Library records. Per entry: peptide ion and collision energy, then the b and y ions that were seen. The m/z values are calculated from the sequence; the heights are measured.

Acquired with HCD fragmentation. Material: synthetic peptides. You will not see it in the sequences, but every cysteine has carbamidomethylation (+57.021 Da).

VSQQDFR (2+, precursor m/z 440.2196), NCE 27
<pre>
> (175.119,10) y1
> (187.108,27) b2
> (315.166,2) b3
> (322.187,63) y2
> (347.169,18) y5 2+
> (390.685,23) y6 2+
> (437.214,24) y3
> (443.225,1) b4
> (558.252,3) b5
> (565.273,61) y4
> (693.331,62) y5
> (780.363,100) y6
</pre>

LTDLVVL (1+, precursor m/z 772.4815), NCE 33
<pre>
> (215.139,8) b2
> (231.170,5) y2
> (330.166,100) b3
> (443.250,44) b4
> (542.318,27) b5
> (641.387,4) b6
</pre>

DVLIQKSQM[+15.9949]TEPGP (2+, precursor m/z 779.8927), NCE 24
<pre>
> (116.071,5) y1
> (173.092,7) y2
> (215.103,5) b2
> (270.145,100) y3
> (328.187,14) b3
> (399.187,3) y4
> (441.271,6) b4
> (569.329,2) b5
> (616.303,2) y11 2+
> (645.324,3) b11 2+
> (672.845,2) y12 2+
> (697.424,1) b6
> (722.361,2) b13 2+
> (784.456,2) b7
> (862.361,2) y8
> (912.515,2) b8
> (990.456,5) y9
> (1059.550,3) b9
> (1118.515,7) y10
> (1160.598,2) b10
> (1231.599,2) y11
> (1289.641,31) b11
</pre>

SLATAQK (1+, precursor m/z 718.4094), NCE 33
<pre>
> (147.113,24) y1
> (201.123,82) b2
> (272.160,65) b3
> (275.171,79) y2
> (346.208,100) y3
> (373.208,58) b4
> (444.245,35) b5
> (447.256,92) y4
> (518.293,64) y5
> (572.304,10) b6
> (631.377,9) y6
</pre>

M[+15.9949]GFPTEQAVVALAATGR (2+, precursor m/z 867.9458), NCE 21
<pre>
> (205.064,14) b2
> (232.140,3) y2
> (333.188,5) y3
> (352.133,63) b3
> (404.225,10) y4
> (475.262,14) y5
> (550.233,3) b5
> (588.346,7) y6
> (659.383,16) y7
> (679.276,6) b6
> (692.383,55) y14 2+
> (758.452,15) y8
> (765.917,17) y15 2+
> (807.334,5) b7
> (857.520,9) y9
> (878.371,4) b8
> (928.557,11) y10
> (977.440,8) b9
> (1056.616,14) y11
> (1076.508,9) b10
> (1147.545,6) b11
> (1185.659,7) y12
> (1260.629,6) b12
> (1286.706,4) y13
> (1331.666,5) b13
> (1383.759,100) y14
> (1402.703,3) b14
> (1503.751,1) b15
> (1587.849,1) y16
</pre>

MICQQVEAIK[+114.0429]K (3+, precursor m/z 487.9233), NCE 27
<pre>
> (147.113,16) y1
> (245.132,8) b2
> (251.671,2) y3 2+
> (389.251,30) y2
> (401.245,3) y6 2+
> (405.162,12) b3
> (502.335,30) y3
> (533.221,16) b4
> (573.372,67) y4
> (609.319,19) y9 2+
> (661.280,66) b5
> (702.414,100) y5
> (760.348,13) b6
> (801.483,16) y6
> (929.541,6) y7
</pre>

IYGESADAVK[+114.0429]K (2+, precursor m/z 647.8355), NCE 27
<pre>
> (147.113,17) y1
> (277.155,28) b2
> (334.176,10) b3
> (389.251,13) y2
> (463.219,9) b4
> (509.762,9) y9 2+
> (559.356,8) y4
> (591.293,39) y10 2+
> (674.383,13) y5
> (745.420,15) y6
> (832.452,31) y7
> (961.495,9) y8
> (1018.516,100) y9
> (1148.558,4) b10
> (1181.580,14) y10
</pre>

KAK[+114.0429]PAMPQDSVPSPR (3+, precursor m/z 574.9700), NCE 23
<pre>
> (228.632,13) y4 2+
> (359.204,2) y3
> (371.207,11) b6 2+
> (419.734,7) b7 2+
> (442.277,9) b3
> (456.257,95) y4
> (483.763,16) b8 2+
> (491.751,100) y9 2+
> (541.277,8) b9 2+
> (555.325,6) y5
> (557.271,5) y10 2+
> (584.793,20) b10 2+
> (610.367,7) b5
> (634.327,35) b11 2+
> (641.316,10) y12 2+
> (642.357,15) y6
> (741.408,77) b6
> (757.384,29) y7
> (762.385,2) y13 2+
> (797.904,1) y14 2+
> (885.442,7) y8
> (966.519,3) b8
> (982.495,16) y9
> (1168.578,2) b10
> (1267.646,3) b11
</pre>

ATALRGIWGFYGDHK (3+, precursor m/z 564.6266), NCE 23
<pre>
> (147.113,7) y1
> (173.092,29) b2
> (284.172,17) y2
> (310.145,16) y5 2+
> (342.214,6) b7 2+
> (383.680,19) y6 2+
> (399.199,1) y3
> (412.190,25) y7 2+
> (435.253,21) b8 2+
> (456.220,27) y4
> (463.764,20) b9 2+
> (505.230,34) y8 2+
> (513.314,4) b5
> (537.298,14) b10 2+
> (570.336,4) b6
> (590.283,2) y10 2+
> (618.830,3) b11 2+
> (619.283,44) y5
> (668.333,5) y11 2+
> (683.420,39) b7
> (704.854,2) b13 2+
> (724.875,19) y12 2+
> (760.394,100) y13 2+
> (773.383,5) b14 2+
> (810.918,17) y14 2+
> (823.373,36) y7
> (869.499,14) b8
> (926.521,18) b9
> (1009.453,10) y8
> (1073.589,9) b10
</pre>

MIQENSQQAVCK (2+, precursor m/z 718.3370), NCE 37
<pre>
> (147.113,17) y1
> (245.132,23) b2
> (307.143,100) y2
> (373.190,13) b3
> (406.212,30) y3
> (477.249,34) y4
> (502.233,2) b4
> (605.308,16) y5
> (733.366,8) y6
> (820.398,21) y7
> (934.441,22) y8
> (1063.484,20) y9
> (1191.542,9) y10
</pre>

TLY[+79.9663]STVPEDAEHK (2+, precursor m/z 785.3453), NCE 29
<pre>
> (147.113,1) y1
> (215.139,9) b2
> (284.172,4) y2
> (413.214,1) y3
> (458.169,16) b3
> (484.251,5) y4
> (545.201,5) b4
> (599.278,3) y5
> (646.248,4) b5
> (678.279,5) y11 2+
> (728.321,3) y6
> (734.821,2) y12 2+
> (745.317,4) b6
> (825.374,100) y7
> (924.442,10) y8
> (1025.490,8) y9
> (1112.522,13) y10
> (1355.552,15) y11
</pre>

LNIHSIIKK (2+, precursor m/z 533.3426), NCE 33
<pre>
> (147.113,82) y1
> (228.134,100) b2
> (275.208,41) y2
> (341.218,3) b3
> (363.237,23) y6 2+
> (388.292,14) y3
> (419.779,11) y7 2+
> (476.801,13) y8 2+
> (478.277,19) b4
> (501.376,9) y4
</pre>

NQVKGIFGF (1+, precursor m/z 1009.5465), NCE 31
<pre>
> (243.109,100) b2
> (342.177,61) b3
> (527.294,38) b5
> (640.378,33) b6
> (668.377,47) y6
> (767.445,11) y7
> (787.446,14) b7
</pre>

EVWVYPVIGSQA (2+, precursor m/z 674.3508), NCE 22
<pre>
> (218.114,16) y2
> (229.118,9) b2
> (362.167,24) y4
> (415.198,24) b3
> (475.251,23) y5
> (514.266,51) b4
> (671.372,100) y7
> (677.329,47) b5
> (834.436,39) y8
> (873.451,28) b7
> (986.535,30) b8
> (1119.583,10) y10
</pre>